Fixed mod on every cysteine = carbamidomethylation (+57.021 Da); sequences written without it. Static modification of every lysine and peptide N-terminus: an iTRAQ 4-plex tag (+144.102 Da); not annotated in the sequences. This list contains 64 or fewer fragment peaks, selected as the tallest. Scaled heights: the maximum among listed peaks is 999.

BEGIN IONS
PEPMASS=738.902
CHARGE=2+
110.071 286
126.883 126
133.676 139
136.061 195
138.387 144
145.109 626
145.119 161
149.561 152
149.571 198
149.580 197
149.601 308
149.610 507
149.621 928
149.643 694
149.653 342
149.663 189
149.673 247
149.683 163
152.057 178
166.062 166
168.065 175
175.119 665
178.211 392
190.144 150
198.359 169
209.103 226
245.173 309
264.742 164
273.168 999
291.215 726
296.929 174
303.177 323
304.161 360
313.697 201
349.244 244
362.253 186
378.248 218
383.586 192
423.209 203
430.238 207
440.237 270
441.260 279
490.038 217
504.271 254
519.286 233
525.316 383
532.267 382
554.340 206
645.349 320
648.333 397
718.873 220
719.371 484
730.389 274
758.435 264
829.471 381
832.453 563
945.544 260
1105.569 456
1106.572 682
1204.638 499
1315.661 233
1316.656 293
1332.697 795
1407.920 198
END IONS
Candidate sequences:
* QVCLLAHAHGAR | confident, 99%
Modified residues: only the fixed ones
Monoisotopic mass: 1475.7901 Da
Intensity explained: 41%
Bond coverage: 9 of 11
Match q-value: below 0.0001
Protein: L-threonine aldolase (Tha1, Q6XPS7)
Location: 196-207
Species: Mus musculus
Observed mass: 1475.789 Da
Order not fixed by the main ion series: H7-A8, G10-A11
Fragment assignments:
- y1, 175.119
- y3, 303.177
- y4, 440.237
- y6, 648.333
- y7, 719.371
- y8, 832.453
- y9, 945.544
- y10, 1105.569
- y11, 1204.638
- b1, 273.168
- b3, 532.267
- b4, 645.349
- b5, 758.435
- b6, 829.471
- b8(2+), 519.286
- y4-NH3, 423.209
- a1, 245.173
- a3, 504.271
- precursor-NH3(2+), 730.389
- Imm-H, 110.071
- tag ion, 145.109

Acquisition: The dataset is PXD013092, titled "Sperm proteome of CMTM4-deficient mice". Organism: Mus musculus. Sample details: material: sperm; itraq mix: Cmtm4 knockout and wild type. Cleavage enzyme: trypsin. The mass spectrometer was Q Exactive.